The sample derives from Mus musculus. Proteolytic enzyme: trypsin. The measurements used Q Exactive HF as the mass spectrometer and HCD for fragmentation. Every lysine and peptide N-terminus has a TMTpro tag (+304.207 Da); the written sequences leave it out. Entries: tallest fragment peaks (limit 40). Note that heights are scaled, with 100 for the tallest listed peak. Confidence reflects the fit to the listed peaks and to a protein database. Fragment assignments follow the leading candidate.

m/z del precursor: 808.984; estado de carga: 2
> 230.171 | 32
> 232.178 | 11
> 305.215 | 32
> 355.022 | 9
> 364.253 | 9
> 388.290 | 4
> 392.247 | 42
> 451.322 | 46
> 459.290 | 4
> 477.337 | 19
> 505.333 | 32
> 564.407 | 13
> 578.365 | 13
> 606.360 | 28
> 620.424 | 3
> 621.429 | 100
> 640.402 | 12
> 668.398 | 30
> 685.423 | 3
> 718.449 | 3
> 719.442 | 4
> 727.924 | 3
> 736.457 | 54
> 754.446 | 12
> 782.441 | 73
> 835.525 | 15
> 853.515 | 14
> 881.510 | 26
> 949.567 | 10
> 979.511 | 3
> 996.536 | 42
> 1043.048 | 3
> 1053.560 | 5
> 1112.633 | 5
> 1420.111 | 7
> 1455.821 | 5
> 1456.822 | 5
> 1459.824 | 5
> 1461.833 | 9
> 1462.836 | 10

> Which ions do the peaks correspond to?
y1+ 451.322; y3+ 736.457; y4+ 835.525; y5+ 949.567; y6+ 1112.633; b2+ 505.333; b3+ 668.398; b4+ 782.441; b5+ 881.510; y3-H2O+ 718.449; y3-NH3+ 719.442; a2+ 477.337; a3+ 640.402; a4+ 754.446; a5+ 853.515; intact tag 305.215

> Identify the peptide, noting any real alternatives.
LSYNVREK
Confidence: 0.85

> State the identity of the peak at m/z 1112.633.
Ion: y6+. m/z: 1112.633. Corresponds to the last 6 residues (YNVREK), charge 1+.